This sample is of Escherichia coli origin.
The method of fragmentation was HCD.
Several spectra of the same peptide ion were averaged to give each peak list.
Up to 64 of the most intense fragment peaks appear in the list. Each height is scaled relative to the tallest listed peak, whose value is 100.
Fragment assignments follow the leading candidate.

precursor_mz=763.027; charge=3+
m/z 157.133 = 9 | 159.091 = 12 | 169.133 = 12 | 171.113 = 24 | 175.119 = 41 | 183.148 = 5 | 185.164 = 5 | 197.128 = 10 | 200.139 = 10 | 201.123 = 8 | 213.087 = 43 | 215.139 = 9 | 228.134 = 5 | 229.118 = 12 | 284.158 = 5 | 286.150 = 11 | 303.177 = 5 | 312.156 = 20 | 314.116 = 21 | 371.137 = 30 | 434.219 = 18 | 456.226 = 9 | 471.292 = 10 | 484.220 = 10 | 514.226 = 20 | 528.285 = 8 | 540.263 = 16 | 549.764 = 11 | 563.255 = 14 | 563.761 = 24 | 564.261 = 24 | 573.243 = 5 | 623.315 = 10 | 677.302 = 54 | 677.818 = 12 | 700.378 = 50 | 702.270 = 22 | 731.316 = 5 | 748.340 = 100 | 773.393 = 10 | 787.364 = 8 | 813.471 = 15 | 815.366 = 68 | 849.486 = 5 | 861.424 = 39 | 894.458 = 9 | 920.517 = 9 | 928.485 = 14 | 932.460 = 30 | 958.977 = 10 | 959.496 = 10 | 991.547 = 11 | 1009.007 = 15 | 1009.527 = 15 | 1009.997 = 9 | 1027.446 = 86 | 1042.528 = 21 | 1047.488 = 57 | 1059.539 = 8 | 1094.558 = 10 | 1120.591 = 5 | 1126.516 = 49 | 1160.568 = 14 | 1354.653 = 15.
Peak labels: 175.119 [y1], 303.177 [y2], 434.219 [y3], 563.255 [y4], 677.302 [y5], 748.340 [y6], 861.424 [y7], 932.460 [y8], 1047.488 [y9], 1160.568 [y10], 286.150 [y2-NH3], 731.316 [y6-NH3], 312.156 [internal-PDV], 540.263 [internal-PDVID], 159.091 [immonium W]
Ranking:
* WDR[Deamidated]DELPDVIDALANEMQR: weak
* WDRDELPDVIDALAN[Deamidated]EMQR: weak
Localization is not certain.
Protein's organism: Escherichia coli